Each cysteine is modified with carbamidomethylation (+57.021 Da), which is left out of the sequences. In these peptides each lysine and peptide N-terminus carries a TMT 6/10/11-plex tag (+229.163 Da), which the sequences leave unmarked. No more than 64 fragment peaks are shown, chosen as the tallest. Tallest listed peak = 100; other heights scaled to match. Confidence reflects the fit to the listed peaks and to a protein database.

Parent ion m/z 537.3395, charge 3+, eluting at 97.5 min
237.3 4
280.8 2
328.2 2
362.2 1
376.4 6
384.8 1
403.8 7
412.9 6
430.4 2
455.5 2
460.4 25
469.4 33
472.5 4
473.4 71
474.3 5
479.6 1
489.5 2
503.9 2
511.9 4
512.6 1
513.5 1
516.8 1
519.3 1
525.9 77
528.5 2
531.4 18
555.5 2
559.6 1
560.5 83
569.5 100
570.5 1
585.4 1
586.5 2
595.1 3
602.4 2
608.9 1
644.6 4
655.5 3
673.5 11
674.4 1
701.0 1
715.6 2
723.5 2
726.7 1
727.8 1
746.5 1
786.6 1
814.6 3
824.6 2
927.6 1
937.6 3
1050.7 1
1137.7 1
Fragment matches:
237.3 → y2^2
280.8 → y3^2
376.4 → y1
403.8 → b6-H2O^2
412.9 → b6^2
460.4 → b7-H2O^2
469.4 → b7^2
473.4 → y2
474.3 → y2 iso1
525.9 → b8^2
531.4 → precursor-H2O^3
560.5 → y3
569.5 → b9^2
655.5 → y4-H2O
673.5 → y4
674.4 → y4 iso1
723.5 → b5
786.6 → y5
824.6 → b6
937.6 → b7
1050.7 → b8
1137.7 → b9
Hits: {"HVSGITLLSPK": "99%"}
Mods: only the fixed ones
Molecular formula: C68[13C]8H130N16[15N]2O19
Monoisotopic mass: 1608.9969 Da
Precursor error: -0.1 ppm
Order not shown by the fragments: H1-I5

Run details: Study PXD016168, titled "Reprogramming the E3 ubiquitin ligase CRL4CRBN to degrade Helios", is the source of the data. Source organism: Homo sapiens. Sample details: run type: fraction series; strain: Jurkat; material: cells; health: T-cell acute lymphoblastic leukemia cell line; time: 4 hours; tmt channels: vehicle (DMSO) x3, ALV1 1 µM, ALV2 1 µM; fraction: 21. Digested with trypsin. MS2 spectra: CID, acquired on Orbitrap Fusion Lumos. Low-resolution MS/MS; allow 0.5 m/z on fragment masses.